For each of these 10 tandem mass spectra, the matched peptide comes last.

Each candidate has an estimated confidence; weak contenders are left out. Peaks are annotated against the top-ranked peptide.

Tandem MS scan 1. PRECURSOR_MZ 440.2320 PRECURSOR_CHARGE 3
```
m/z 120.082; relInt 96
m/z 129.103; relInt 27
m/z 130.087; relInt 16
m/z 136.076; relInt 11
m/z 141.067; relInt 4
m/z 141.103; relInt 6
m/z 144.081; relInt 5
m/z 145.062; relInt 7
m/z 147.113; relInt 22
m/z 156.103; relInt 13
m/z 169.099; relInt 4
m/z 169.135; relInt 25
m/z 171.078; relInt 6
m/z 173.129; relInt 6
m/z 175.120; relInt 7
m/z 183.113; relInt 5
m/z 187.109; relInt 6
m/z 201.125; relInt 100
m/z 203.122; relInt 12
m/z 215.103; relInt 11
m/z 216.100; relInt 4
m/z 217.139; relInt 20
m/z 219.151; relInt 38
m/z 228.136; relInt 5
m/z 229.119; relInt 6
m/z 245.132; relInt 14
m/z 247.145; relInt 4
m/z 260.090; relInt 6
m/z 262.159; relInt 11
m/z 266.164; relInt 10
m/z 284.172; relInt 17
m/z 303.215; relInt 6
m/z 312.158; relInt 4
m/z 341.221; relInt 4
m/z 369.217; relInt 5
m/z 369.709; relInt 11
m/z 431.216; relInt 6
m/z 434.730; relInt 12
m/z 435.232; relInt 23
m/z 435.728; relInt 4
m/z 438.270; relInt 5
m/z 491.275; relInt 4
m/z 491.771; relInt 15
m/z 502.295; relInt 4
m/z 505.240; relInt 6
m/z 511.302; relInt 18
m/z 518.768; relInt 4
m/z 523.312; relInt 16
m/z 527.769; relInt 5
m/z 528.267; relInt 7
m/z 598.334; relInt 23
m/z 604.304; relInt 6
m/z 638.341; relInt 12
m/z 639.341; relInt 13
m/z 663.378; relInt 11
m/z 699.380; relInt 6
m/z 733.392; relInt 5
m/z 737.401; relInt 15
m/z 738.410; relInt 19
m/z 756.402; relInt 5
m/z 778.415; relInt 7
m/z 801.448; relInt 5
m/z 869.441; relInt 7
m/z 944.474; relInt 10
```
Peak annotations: imm F (120.082); a2 (219.151); y1-H2O (129.103); y6 (598.334); y1 (147.113); y5 (511.302); y2 (284.172); y1-NH3 (130.087); y2-H2O (266.164); y10 (944.474); y7 (699.380); y8 (756.402); int. GGI (228.136); y11-H2O^2 (527.769); b2 (247.145)
Putative peptide: FVQSTGTSGGIHK (prob. 99%)
Error: +4.9 ppm | Observed mass: 1317.674 Da | Residues whose order the peaks leave open: F1-V2, S4-T5, G9-I11

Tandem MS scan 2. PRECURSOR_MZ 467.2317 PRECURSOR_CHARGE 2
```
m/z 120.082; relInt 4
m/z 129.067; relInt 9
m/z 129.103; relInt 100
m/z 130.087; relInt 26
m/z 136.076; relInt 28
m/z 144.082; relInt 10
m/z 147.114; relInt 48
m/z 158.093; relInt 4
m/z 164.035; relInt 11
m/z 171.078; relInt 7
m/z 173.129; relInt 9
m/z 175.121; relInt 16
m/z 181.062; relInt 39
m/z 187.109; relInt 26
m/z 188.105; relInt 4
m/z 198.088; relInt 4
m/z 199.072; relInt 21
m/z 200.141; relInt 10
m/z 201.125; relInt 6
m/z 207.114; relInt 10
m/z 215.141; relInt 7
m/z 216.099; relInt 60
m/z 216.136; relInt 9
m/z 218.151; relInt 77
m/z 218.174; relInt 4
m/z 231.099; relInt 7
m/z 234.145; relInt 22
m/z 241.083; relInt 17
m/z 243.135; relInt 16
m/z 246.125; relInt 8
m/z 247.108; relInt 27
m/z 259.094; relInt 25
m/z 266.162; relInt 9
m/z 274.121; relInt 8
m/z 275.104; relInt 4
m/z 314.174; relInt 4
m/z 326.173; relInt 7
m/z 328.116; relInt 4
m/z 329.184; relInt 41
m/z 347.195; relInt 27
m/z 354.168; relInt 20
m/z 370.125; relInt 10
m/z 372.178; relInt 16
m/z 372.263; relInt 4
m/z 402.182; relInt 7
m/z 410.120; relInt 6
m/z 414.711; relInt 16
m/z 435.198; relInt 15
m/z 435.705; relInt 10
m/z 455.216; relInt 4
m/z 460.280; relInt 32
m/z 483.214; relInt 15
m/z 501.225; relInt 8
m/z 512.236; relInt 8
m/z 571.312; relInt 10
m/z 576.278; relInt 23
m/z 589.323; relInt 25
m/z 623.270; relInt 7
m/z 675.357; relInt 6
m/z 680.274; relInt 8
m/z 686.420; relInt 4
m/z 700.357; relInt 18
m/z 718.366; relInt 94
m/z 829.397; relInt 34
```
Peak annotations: y1-H2O (129.103); y6 (718.366); y2 (218.151); b2 (216.099); y1 (147.114); y3-H2O (329.184); y7-NH3 (829.397); y4 (460.280); y3 (347.195); y1-NH3 (130.087); y5 (589.323); int. EE (259.094); b2-NH3 (199.072); int. EEI-H2O (354.168); y6-H2O (700.357); int. EE-H2O (241.083); y7-H2O^2 (414.711); int. EEI (372.178); int. EI (243.135); y5-H2O (571.312); y2-H2O (200.141); int. EEIE (501.225); int. EE-CO (231.099); int. EI-CO (215.141); y2-NH3 (201.125); b2-H2O (198.088); int. IEA (314.174); b3-NH3 (328.116); a2 (188.105)
Putative peptide: SQEEIEAK (prob. 99%)
Error: +4.0 ppm | Observed mass: 932.449 Da | Residues whose order the peaks leave open: S1-Q2

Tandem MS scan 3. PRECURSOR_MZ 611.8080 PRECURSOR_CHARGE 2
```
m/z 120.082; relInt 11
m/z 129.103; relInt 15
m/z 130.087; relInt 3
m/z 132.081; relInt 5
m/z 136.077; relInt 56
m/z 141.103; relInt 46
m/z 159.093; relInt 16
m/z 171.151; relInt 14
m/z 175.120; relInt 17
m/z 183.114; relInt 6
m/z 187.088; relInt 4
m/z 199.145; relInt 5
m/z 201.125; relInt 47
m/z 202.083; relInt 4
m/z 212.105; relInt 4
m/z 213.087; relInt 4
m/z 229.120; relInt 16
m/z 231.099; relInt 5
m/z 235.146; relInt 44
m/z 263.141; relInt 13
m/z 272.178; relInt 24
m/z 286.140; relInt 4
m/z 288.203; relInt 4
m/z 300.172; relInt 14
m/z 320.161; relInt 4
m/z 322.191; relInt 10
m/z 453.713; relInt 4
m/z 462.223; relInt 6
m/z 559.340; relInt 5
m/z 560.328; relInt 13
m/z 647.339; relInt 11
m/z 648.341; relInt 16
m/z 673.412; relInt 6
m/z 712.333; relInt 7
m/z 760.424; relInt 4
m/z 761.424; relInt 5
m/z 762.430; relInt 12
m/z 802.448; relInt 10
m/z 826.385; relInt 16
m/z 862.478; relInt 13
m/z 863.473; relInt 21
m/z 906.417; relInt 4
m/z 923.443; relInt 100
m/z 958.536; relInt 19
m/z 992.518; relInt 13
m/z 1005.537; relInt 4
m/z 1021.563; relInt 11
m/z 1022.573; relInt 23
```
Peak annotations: y7 (923.443); a2 (272.178); y1 (175.120); y6 (826.385); imm W (159.093); b2 (300.172); imm F (120.082); y2 (322.191); y5 (712.333); y7^2 (462.223); y7-NH3^2 (453.713); y7-NH3 (906.417)
Putative peptide: IWPNNFEFR (prob. 99%)
Error: +6.8 ppm | Organism: Arabidopsis thaliana | Observed mass: 1221.601 Da | Residues whose order the peaks leave open: I1-W2, N5-E7

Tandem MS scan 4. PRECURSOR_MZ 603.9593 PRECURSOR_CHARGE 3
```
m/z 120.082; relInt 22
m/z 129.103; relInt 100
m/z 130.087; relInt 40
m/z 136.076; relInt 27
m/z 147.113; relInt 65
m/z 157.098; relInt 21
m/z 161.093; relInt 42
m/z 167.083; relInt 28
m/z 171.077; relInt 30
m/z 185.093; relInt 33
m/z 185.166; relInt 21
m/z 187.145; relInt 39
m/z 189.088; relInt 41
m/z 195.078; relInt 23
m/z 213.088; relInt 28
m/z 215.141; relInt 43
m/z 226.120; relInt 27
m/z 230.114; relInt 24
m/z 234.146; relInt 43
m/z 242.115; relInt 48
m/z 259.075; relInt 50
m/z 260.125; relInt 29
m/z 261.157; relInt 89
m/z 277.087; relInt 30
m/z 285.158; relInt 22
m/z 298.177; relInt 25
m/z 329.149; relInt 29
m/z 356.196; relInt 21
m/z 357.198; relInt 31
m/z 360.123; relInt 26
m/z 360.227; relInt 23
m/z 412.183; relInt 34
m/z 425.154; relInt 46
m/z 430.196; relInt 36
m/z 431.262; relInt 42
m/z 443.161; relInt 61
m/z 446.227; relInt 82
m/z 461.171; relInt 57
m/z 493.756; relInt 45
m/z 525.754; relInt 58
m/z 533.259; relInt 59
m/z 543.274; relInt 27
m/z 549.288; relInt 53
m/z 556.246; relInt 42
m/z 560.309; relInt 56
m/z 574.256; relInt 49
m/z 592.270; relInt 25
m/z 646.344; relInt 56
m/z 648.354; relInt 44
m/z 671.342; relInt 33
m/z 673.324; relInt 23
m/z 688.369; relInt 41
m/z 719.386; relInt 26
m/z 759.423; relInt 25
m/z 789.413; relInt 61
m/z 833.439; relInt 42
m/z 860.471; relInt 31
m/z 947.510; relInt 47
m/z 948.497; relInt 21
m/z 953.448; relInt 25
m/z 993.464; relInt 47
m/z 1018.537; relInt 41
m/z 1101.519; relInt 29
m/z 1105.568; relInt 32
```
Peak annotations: y1-H2O (129.103); y2 (261.157); y1 (147.113); y7 (789.413); b4-H2O (461.171); y5 (560.309); b2-H2O (259.075); b5-H2O (574.256); int. GTT-H2O (242.115); y4 (431.262); y6 (688.369); y1-NH3 (130.087); int. TQEA (430.196); y6-NH3 (671.342); b2 (277.087); int. QEA (329.149); y11-H2O (1101.519); int. GTT (260.125); b2-CH4SO (213.088); y5-NH3 (543.274); b3-H2O (360.123); b5 (592.270); b6-H2O (673.324); y3 (360.227); int. AVN (285.158)
Putative peptide: EM[+15.9949]TTIVGDGTTQEAVNK (prob. 99%)
Error: +5.4 ppm | Observed mass: 1808.856 Da | Residues whose order the peaks leave open: E1-M2, T3-I5, V6-T10

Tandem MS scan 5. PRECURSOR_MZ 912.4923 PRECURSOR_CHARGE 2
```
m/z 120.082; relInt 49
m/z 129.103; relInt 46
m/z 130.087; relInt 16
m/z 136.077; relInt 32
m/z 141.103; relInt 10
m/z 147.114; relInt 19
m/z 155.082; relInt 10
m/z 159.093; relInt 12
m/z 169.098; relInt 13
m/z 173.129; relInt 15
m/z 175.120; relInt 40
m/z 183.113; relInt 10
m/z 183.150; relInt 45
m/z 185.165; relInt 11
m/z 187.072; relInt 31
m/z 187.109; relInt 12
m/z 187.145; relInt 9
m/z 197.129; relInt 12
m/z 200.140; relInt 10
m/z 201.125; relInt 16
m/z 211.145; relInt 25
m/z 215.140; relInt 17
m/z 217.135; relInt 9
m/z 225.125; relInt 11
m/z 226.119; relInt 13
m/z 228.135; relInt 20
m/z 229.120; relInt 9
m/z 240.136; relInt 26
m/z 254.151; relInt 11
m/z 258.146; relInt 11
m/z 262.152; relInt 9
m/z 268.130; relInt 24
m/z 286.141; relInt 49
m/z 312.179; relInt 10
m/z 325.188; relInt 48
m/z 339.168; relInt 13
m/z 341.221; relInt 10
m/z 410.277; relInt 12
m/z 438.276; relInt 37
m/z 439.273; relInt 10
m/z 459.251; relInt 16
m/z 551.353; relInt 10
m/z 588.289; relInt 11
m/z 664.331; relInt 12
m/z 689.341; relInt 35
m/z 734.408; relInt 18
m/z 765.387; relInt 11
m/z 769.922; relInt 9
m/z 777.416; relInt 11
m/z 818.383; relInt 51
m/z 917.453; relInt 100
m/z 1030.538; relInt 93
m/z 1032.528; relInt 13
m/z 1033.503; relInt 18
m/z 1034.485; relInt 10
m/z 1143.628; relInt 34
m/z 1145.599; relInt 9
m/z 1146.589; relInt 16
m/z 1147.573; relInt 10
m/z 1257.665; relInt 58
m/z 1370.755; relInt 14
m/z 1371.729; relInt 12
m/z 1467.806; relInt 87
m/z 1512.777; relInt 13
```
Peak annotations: y7 (917.453); y8 (1030.538); y12 (1467.806); y10 (1257.665); y6 (818.383); b3 (286.141); imm F (120.082); int. PIN (325.188); int. PI-CO (183.150); y1 (175.120); int. PINL (438.276); y5 (689.341); y9 (1143.628); b2 (187.072); int. PI (211.145); b3-H2O (268.130); int. IN (228.135); y12^2 (734.408); int. VE-CO (201.125); y3 (459.251); y11 (1370.755); b4-H2O (339.168); int. AP (169.098); b7-NH3 (664.331); b8-NH3 (777.416); a3 (258.146); y4 (588.289); y2 (312.179); int. INL (341.221); int. IN-CO (200.140); int. AP-CO (141.103); y13^2 (769.922); int. VE (229.120)
Putative peptide: EGVAPINLIVETEFHR (prob. 99%)
Error: +6.7 ppm | Observed mass: 1822.970 Da | Residues whose order the peaks leave open: E1-G2

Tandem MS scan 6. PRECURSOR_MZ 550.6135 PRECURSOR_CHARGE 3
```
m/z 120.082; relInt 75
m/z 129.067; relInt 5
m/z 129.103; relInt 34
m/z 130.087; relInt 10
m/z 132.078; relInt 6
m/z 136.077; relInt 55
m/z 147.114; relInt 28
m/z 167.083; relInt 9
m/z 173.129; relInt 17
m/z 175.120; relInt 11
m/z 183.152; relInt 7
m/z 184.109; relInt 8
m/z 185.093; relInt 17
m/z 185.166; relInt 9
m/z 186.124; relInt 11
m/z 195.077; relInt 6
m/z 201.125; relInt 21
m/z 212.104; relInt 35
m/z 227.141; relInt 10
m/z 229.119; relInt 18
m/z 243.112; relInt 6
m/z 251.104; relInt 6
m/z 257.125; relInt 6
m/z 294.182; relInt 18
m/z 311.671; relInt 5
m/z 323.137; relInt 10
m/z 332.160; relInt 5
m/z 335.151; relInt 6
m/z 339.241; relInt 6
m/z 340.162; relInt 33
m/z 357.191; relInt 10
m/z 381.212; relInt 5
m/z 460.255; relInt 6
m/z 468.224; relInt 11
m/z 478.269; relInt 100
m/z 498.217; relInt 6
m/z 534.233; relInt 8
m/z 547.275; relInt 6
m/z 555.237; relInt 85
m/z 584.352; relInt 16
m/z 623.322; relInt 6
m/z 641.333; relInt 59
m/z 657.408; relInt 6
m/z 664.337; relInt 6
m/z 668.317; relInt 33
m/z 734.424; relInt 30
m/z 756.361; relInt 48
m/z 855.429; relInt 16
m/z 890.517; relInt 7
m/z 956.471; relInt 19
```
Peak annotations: y4 (478.269); imm F (120.082); y5 (641.333); imm Y (136.077); y6 (756.361); int. PN (212.104); y1-H2O (129.103); int. PNQ (340.162); y1 (147.114); int. TV (201.125); y8 (956.471); y2 (294.182); int. TV-CO (173.129); int. PS (185.093); y7 (855.429); int. PNQQ (468.224); b2 (227.141); y1-NH3 (130.087); int. PS-H2O (167.083); int. PN-CO (184.109); int. QQ (257.125); int. NQ (243.112); y4-H2O (460.255); y5-H2O (623.322); y3 (381.212); int. PSF (332.160)
Putative peptide: [+42.0106]-ALPNQQTVDYPSFK (prob. 99%)
Error: +5.4 ppm | Observed mass: 1648.819 Da | Residues whose order the peaks leave open: A1-L2, P3-Q6

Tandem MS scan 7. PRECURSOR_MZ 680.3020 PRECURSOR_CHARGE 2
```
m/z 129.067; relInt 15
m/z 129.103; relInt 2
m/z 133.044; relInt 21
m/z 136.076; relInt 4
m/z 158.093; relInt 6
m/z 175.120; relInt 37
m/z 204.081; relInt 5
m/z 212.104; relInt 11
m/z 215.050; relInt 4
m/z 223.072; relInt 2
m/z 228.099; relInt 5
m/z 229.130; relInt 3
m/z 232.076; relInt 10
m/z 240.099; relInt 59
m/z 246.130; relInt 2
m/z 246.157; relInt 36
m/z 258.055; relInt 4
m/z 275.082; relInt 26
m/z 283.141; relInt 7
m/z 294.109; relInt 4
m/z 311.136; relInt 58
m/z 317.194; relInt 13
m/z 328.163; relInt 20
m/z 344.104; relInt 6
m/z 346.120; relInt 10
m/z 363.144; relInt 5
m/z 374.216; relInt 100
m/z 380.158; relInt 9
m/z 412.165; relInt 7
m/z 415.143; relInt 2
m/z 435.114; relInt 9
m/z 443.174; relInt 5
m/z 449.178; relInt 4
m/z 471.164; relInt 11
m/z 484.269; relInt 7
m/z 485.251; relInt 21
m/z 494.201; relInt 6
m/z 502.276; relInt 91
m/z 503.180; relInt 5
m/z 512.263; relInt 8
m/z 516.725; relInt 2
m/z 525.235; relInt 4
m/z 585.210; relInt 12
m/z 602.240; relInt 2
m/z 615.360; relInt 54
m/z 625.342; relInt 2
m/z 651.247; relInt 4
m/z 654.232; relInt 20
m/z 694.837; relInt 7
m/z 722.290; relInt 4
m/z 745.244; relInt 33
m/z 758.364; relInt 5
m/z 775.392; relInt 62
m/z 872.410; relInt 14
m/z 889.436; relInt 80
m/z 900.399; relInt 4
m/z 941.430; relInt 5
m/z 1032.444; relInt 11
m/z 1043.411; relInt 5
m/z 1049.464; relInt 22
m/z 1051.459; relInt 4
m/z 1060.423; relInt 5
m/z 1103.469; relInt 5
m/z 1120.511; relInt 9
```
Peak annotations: y4 (374.216); y5 (502.276); y8 (889.436); y7 (775.392); b2 (240.099); b3 (311.136); y6 (615.360); y1 (175.120); y2 (246.157); b6 (745.244); int. C[+57.0215]N (275.082); y9 (1049.464); imm C(cam) (133.044); y5-NH3 (485.251); int. QGAA (328.163); int. GA (129.067); y8-NH3 (872.410); y3 (317.194); b5 (585.210); y9-NH3 (1032.444); b4 (471.164); a2 (212.104); int. AC[+57.0215] (232.076); int. AC[+57.0215]N (346.120); y10 (1120.511); int. C[+57.0215]NC[+57.0215] (435.114); a3 (283.141); y1-NH3 (158.093); y7-NH3 (758.364); y10-NH3 (1103.469); a4 (443.174); int. AC[+57.0215]-CO (204.081); b9 (1043.411); b3-NH3 (294.109); y9^2 (525.235); y2-NH3 (229.130); b2-NH3 (223.072); y9-NH3^2 (516.725)
Putative peptide: [-17.0265]-QQAC[+57.0215]NC[+57.0215]IQGAAR (prob. 99%)
Error: +5.5 ppm | Observed mass: 1358.589 Da | Residues whose order the peaks leave open: Q1-Q2

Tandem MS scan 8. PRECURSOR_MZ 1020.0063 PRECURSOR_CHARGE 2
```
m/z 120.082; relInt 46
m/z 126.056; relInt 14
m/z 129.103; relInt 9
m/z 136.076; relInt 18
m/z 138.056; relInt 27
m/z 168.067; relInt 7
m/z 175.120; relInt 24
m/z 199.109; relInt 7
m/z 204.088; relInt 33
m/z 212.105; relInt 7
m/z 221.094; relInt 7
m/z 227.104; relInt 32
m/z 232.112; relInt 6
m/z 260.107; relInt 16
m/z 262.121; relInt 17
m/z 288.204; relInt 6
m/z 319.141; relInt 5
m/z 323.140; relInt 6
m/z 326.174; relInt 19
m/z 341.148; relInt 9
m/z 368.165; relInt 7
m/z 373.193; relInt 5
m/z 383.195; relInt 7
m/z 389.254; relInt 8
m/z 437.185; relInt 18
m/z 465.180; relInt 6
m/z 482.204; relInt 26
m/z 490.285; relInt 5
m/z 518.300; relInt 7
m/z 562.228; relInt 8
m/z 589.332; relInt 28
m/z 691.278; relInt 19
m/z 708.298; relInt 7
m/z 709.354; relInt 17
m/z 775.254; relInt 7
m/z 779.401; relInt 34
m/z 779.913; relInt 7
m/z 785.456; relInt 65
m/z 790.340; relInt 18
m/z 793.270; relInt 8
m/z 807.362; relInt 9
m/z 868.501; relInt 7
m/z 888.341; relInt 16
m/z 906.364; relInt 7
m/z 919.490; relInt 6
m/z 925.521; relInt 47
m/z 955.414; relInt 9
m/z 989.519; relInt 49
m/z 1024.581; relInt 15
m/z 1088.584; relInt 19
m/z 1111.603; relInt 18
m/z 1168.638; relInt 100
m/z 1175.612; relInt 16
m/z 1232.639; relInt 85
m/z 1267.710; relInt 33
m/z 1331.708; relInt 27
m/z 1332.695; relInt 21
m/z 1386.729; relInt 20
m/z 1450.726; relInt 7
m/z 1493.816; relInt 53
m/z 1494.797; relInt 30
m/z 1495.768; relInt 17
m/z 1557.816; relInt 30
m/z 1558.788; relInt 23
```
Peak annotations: y12-CH4SO (1168.638); y12 (1232.639); y7 (785.456); y9 (989.519); y9-CH4SO (925.521); imm F (120.082); y15^2 (779.401); y13-CH4SO (1267.710); int. PE (227.104); y15 (1557.816); y5 (589.332); y13 (1331.708); b4 (482.204); y1 (175.120); b6-NH3 (691.278); int. PEV (326.174); y10 (1088.584); b7-NH3 (790.340); imm Y (136.076); int. FN (262.121); y11 (1175.612); y10-CH4SO (1024.581); b7 (807.362); int. NPE (341.148); b5-NH3 (562.228); y3 (389.254); b3 (368.165); int. NP (212.105); int. PEVG (383.195); b6 (708.298); int. PE-CO (199.109); b2 (221.094); y4 (518.300); y2 (288.204); b4-NH3 (465.180); int. GFN (319.141)
Putative peptide: YGFNPEVGSVGM[+15.9949]PVAETIR (prob. 99%)
Error: +7.4 ppm | Observed mass: 2037.998 Da | Residues whose order the peaks leave open: Y1-G2, P5-E6, G11-M12, P13-V14

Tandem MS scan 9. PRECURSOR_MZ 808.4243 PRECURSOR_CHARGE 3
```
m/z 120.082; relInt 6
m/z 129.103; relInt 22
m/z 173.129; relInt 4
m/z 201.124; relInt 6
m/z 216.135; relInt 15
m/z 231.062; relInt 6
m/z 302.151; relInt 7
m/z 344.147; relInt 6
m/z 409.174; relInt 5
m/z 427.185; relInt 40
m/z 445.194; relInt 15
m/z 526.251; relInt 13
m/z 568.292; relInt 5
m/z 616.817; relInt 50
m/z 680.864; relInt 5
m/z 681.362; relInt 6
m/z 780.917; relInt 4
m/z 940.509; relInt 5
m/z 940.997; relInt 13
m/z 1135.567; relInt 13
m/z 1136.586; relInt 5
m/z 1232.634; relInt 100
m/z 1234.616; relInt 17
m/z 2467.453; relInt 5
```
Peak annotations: y11 (1232.634); y11^2 (616.817); b4-H2O (427.185); b4 (445.194); int. SK (216.135); b5-H2O (526.251); y10 (1135.567); b2 (231.062); int. TV (201.124); b3 (344.147); y12^2 13C (681.362); imm F (120.082); y10^2 (568.292); y12^2 (680.864); y17^2 (940.509); y14^2 (780.917); int. TV-CO (173.129)
Putative peptide: DDITVFTALSKPPTSEFVNVSR (prob. 90%)
Error: +5.4 ppm | Observed mass: 2422.251 Da | Residues whose order the peaks leave open: F6-A8, L9-S10, P13-R22

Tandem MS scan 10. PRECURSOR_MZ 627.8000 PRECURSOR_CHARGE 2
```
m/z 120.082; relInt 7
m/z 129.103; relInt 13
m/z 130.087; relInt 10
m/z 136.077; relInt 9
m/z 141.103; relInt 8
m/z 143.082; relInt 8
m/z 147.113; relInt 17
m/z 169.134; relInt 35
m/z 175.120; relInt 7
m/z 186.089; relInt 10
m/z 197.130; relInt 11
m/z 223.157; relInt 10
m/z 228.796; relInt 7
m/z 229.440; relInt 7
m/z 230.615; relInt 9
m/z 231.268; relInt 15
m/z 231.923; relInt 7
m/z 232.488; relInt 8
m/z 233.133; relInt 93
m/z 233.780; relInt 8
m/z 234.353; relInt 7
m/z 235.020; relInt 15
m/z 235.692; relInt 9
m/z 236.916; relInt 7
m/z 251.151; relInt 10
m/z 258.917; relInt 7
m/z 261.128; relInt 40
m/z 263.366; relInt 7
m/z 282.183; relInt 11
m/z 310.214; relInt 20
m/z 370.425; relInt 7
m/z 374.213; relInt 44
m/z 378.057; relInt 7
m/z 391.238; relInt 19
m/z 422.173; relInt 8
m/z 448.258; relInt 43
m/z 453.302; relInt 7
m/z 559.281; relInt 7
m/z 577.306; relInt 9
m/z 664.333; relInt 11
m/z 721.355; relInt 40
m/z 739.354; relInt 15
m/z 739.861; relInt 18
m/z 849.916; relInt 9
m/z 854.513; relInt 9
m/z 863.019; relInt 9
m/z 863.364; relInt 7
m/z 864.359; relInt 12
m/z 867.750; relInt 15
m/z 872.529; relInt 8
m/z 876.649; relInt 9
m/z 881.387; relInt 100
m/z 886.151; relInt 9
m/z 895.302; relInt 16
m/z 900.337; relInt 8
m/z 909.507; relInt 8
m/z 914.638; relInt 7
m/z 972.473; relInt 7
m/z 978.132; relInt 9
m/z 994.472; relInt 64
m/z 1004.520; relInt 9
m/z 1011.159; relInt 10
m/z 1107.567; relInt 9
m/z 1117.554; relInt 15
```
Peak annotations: y8 (881.387); a2 (233.133); y9 (994.472); b3 (374.213); y4 (448.258); y7 (721.355); b2 (261.128); b3-CH4SO (310.214); y3 (391.238); y1 (147.113); y1-H2O (129.103); b8 (864.359); y6 (664.333); b2-CH4SO (197.130); y1-NH3 (130.087); y5 (577.306); imm F (120.082)
Putative peptide: M[+15.9949]LIC[+57.0215]GSEGPFK (prob. 99%)
Error: +5.6 ppm | Observed mass: 1253.585 Da | Residues whose order the peaks leave open: M1-L2, P9-F10

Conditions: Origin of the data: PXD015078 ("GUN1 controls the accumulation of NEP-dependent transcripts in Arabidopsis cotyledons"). The sample analysed here came from Arabidopsis thaliana. The protease here was trypsin. Acquisition was done on Q Exactive.